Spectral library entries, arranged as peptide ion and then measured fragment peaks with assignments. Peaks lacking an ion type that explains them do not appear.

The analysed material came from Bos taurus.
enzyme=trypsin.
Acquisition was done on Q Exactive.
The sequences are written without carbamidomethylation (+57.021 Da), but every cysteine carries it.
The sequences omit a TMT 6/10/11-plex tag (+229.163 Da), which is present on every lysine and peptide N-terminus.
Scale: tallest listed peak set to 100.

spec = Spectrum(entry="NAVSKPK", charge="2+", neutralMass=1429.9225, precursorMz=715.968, ms2=[(230.170, 100, "tag ion"), (316.219, 7, "a(1)"), (344.213, 31, "b(1)"), (376.277, 7, "y(1)"), (387.254, 11, "a(2)"), (415.250, 32, "b(2)"), (417.302, 1, "int(SK-CO)"), (445.296, 6, "int(SK)"), (455.318, 4, "y(2)-H2O"), (459.310, 7, "y(4)^2"), (473.328, 74, "y(2)"), (479.808, 13, "b(5)^2"), (486.321, 6, "a(3)"), (508.849, 4, "y(5)^2"), (514.318, 26, "b(3)"), (528.337, 2, "b(6)^2"), (544.365, 8, "y(6)^2"), (573.358, 2, "a(4)"), (583.336, 1, "b(4)-H2O"), (601.349, 13, "b(4)"), (615.400, 2, "int(AVSK)"), (706.959, 12, "p-H2O^2"), (707.456, 20, "p-NH3^2"), (830.585, 7, "y(3)"), (917.618, 24, "y(4)"), (930.608, 10, "a(5)"), (940.592, 5, "b(5)-H2O"), (958.610, 24, "b(5)"), (1016.690, 10, "y(5)"), (1087.726, 11, "y(6)")])
Assignment confidence: near certain, 99%

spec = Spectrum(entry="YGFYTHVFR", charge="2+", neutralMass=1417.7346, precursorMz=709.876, ms2=[(110.071, 100, "H immonium"), (112.087, 5, "R-NH3 immonium"), (120.081, 13, "F immonium"), (136.076, 15, "Y immonium"), (157.108, 3, "y(1)-H2O"), (158.092, 6, "y(1)-NH3"), (175.119, 31, "y(1)"), (209.139, 5, "int(HV-CO)"), (230.170, 62, "tag ion"), (237.135, 5, "int(HV)"), (239.113, 3, "int(TH)"), (305.161, 4, "y(2)-NH3"), (322.186, 4, "y(2)"), (338.184, 3, "int(THV)"), (365.239, 7, "a(1)"), (393.233, 6, "b(1)"), (421.255, 2, "y(3)"), (450.255, 4, "b(2)"), (490.746, 2, "b(6)-H2O^2"), (499.750, 11, "b(6)^2"), (541.289, 2, "y(4)-NH3"), (549.284, 3, "b(7)^2"), (558.312, 3, "y(4)"), (569.328, 3, "a(3)"), (597.326, 6, "b(3)"), (659.361, 2, "y(5)"), (700.872, 2, "p-H2O^2"), (701.368, 5, "p-NH3^2"), (732.392, 3, "a(4)"), (760.385, 7, "b(4)"), (822.417, 2, "y(6)"), (833.434, 2, "a(5)"), (843.426, 6, "b(5)-H2O"), (861.434, 15, "b(5)"), (969.501, 2, "y(7)"), (970.498, 3, "a(6)"), (998.493, 4, "b(6)"), (1026.518, 9, "y(8)"), (1097.570, 2, "b(7)")])
Assignment confidence: near certain, 99%

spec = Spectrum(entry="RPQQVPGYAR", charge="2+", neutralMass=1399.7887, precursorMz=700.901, ms2=[(101.071, 5, "Q immonium"), (112.087, 21, "R-NH3 immonium"), (136.075, 20, "Y immonium"), (155.082, 6, "int(PG)"), (157.109, 5, "y(1)-H2O"), (158.093, 10, "y(1)-NH3"), (175.119, 84, "y(1)"), (226.118, 9, "int(PQ)"), (229.129, 4, "y(2)-NH3"), (230.170, 35, "tag ion"), (246.157, 5, "y(2)"), (318.145, 11, "int(PGY)"), (354.178, 9, "int(PQQ)"), (386.270, 37, "b(1)"), (419.760, 8, "b(5)^2"), (449.213, 4, "y(4)-NH3"), (453.246, 6, "int(PQQV)"), (468.285, 3, "b(6)^2"), (496.799, 9, "b(7)^2"), (546.270, 13, "y(5)-NH3"), (563.288, 18, "y(5)"), (578.323, 3, "b(8)^2"), (613.837, 9, "b(9)^2"), (662.370, 6, "y(6)"), (691.900, 9, "p-H2O^2"), (692.390, 100, "p-NH3^2"), (711.447, 6, "a(4)"), (722.417, 11, "b(4)-NH3"), (739.443, 5, "b(4)"), (790.429, 3, "y(7)"), (810.518, 15, "a(5)"), (821.479, 12, "b(5)-NH3"), (838.511, 11, "b(5)"), (992.587, 6, "b(7)"), (1015.533, 60, "y(9)"), (1155.639, 5, "b(8)"), (1198.685, 10, "a(9)"), (1226.660, 13, "b(9)")])
Assignment confidence: near certain, 99%

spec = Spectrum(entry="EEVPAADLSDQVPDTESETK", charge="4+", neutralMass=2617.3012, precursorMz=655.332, ms2=[(101.071, 23, "Q immonium"), (102.055, 19, "E immonium"), (141.102, 7, "int(PA-CO)"), (169.097, 9, "int(PA)"), (175.071, 3, "int(SD-CO)"), (183.113, 6, "int(LS-H2O)"), (185.092, 12, "int(PD-CO)"), (187.071, 4, "int(AD)"), (189.087, 11, "int(DT-CO)"), (199.071, 7, "int(DT-H2O)"), (201.123, 14, "int(LS)"), (203.066, 12, "int(SD)"), (203.102, 4, "int(TE-CO)"), (213.087, 34, "int(PD)"), (217.082, 12, "int(DT)"), (229.118, 6, "int(EV)"), (230.170, 36, "tag ion"), (231.097, 6, "int(TE)"), (239.165, 3, "y(2)^2"), (240.134, 6, "int(PAA)"), (244.092, 18, "int(DQ)"), (296.123, 13, "int(PDT-H2O)"), (298.140, 5, "int(DLS-H2O)"), (300.119, 4, "int(TES-H2O)"), (314.134, 20, "int(PDT)"), (316.151, 4, "int(DLS)"), (318.129, 3, "int(TES)"), (331.125, 22, "int(SDQ)"), (331.215, 3, "a(1)"), (338.197, 4, "y(4)-H2O^2"), (355.161, 37, "int(PAAD)"), (359.213, 7, "b(1)"), (376.275, 55, "y(1)"), (430.193, 5, "int(SDQV)"), (443.177, 11, "int(PDTE)"), (459.313, 3, "y(2)-H2O"), (460.263, 4, "a(2)"), (477.323, 65, "y(2)"), (488.255, 40, "b(2)"), (530.209, 3, "int(PDTES)"), (559.328, 11, "a(3)"), (568.287, 14, "y(8)^2"), (587.323, 100, "b(3)"), (606.365, 17, "y(3)"), (675.387, 7, "y(4)-H2O"), (684.369, 5, "b(4)"), (693.397, 33, "y(4)"), (727.422, 3, "a(5)"), (755.412, 31, "b(5)"), (804.427, 5, "y(5)-H2O"), (822.447, 9, "y(5)"), (826.451, 14, "b(6)"), (923.486, 9, "y(6)"), (941.476, 69, "b(7)"), (1038.515, 5, "y(7)"), (1054.560, 7, "b(8)"), (1117.554, 9, "y(8)-H2O"), (1135.568, 26, "y(8)"), (1256.621, 4, "b(10)"), (1384.682, 4, "b(11)")])
Assignment confidence: near certain, 99%

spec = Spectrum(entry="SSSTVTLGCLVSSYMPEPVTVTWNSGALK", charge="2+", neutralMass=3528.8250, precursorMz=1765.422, ms2=[(136.076, 10, "Y immonium"), (227.103, 13, "int(PE)"), (230.170, 84, "tag ion"), (317.202, 28, "b(1)"), (331.143, 8, "int(LGC)"), (376.235, 9, "a(2)"), (376.276, 92, "y(1)"), (404.234, 22, "b(2)"), (423.223, 16, "int(PEPV)"), (489.359, 47, "y(2)"), (491.266, 19, "b(3)"), (498.290, 7, "int(PVTVT)"), (560.395, 19, "y(3)"), (564.315, 15, "a(4)"), (574.301, 14, "b(4)-H2O"), (592.313, 67, "b(4)"), (617.417, 54, "y(4)"), (623.338, 8, "int(PEPVTV)"), (663.389, 27, "a(5)"), (673.369, 13, "b(5)-H2O"), (691.383, 83, "b(5)"), (704.448, 48, "y(5)"), (764.435, 11, "a(6)"), (774.412, 22, "b(6)-H2O"), (792.431, 100, "b(6)"), (818.493, 57, "y(6)"), (877.521, 8, "a(7)"), (887.496, 18, "b(7)-H2O"), (905.519, 60, "b(7)"), (962.535, 34, "b(8)"), (1004.571, 47, "y(7)"), (1094.567, 19, "a(9)"), (1105.620, 77, "y(8)"), (1122.569, 62, "b(9)"), (1235.653, 60, "b(10)"), (1305.726, 40, "y(10)"), (1334.716, 68, "b(11)"), (1403.736, 7, "b(12)-H2O"), (1421.762, 29, "b(12)"), (1484.837, 7, "y(12)-NH3"), (1501.854, 61, "y(12)"), (1508.767, 27, "b(13)"), (1671.855, 31, "b(14)"), (1727.950, 84, "y(14)"), (1802.884, 53, "b(15)"), (2109.078, 13, "y(17)"), (2196.119, 8, "y(18)")])
Assignment confidence: near certain, 99%

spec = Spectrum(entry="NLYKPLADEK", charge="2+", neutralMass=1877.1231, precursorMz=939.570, ms2=[(102.055, 2, "E immonium"), (136.076, 30, "Y immonium"), (230.170, 100, "tag ion"), (316.217, 3, "a(1)"), (344.213, 21, "b(1)"), (376.275, 22, "y(1)"), (429.302, 5, "a(2)"), (455.316, 2, "int(KP)"), (457.297, 16, "b(2)"), (487.310, 2, "y(2)-H2O"), (505.318, 40, "y(2)"), (592.366, 3, "a(3)"), (620.355, 19, "b(3)"), (629.895, 4, "b(7)^2"), (687.414, 3, "b(8)^2"), (691.383, 5, "y(4)"), (711.425, 3, "y(8)^2"), (751.938, 2, "b(9)^2"), (767.974, 2, "y(9)^2"), (901.518, 36, "y(6)"), (930.560, 3, "p-H2O^2"), (931.061, 11, "p-NH3^2"), (949.627, 10, "a(4)"), (977.618, 27, "b(4)"), (1187.759, 2, "b(6)"), (1258.779, 6, "b(7)"), (1373.824, 14, "b(8)"), (1421.839, 5, "y(8)"), (1502.849, 3, "b(9)")])
Assignment confidence: near certain, 99%